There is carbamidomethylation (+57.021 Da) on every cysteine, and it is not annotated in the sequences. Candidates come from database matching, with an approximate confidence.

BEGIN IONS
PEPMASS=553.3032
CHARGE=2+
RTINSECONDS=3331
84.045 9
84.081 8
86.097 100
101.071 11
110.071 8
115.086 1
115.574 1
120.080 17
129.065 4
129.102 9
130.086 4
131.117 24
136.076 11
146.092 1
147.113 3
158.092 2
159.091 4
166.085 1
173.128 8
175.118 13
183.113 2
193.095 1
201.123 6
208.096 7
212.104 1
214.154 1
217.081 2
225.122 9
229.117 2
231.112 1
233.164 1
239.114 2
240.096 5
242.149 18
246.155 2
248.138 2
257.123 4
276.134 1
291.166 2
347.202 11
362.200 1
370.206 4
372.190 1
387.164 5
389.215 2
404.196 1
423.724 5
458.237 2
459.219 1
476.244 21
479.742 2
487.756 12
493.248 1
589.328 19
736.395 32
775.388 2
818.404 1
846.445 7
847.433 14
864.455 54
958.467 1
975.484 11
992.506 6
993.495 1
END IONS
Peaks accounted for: {"175.118": "y1 +R", "246.155": "y2 +A", "347.202": "y3 +T", "476.244": "y4 +E", "589.328": "y5 +I", "736.395": "y6 +F", "864.455": "y7 +Q", "992.506": "y8 +Q", "242.149": "b2 +IQ", "370.206": "b3 +Q", "158.092": "y1-NH3", "458.237": "y4-H2O", "459.219": "y4-NH3", "846.445": "y7-H2O", "847.433": "y7-NH3", "423.724": "y7-H2O++", "975.484": "y8-NH3", "487.756": "y8-H2O++", "225.122": "b2-NH3", "214.154": "a2", "248.138": "internal-QF-CO", "257.123": "internal-QQ", "276.134": "internal-QF", "389.215": "internal-QFI", "84.045": "immonium E-H2O", "86.097": "immonium L/I", "101.071": "immonium Q", "120.080": "immonium F"}
Possible sequences:
  IQQFIETAR [0.99]
Chemical formula: C49H80N14O15; Monoisotopic mass: 1104.5928 Da; Error: -0.8 ppm; Backbone bonds with an ion: 8 of 8; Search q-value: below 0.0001; Neutral mass: 1104.592 Da; Residues whose order the peaks leave open: none

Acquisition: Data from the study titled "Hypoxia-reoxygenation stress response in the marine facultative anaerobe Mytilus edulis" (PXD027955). Sampled organism(s): Mytilus edulis. The sample: material: digestive gland mitochondria; extract: phosphoprotein enrichment; treatment: normoxic control. Proteins were cut into peptides with trypsin. Instrument for these spectra: Q Exactive.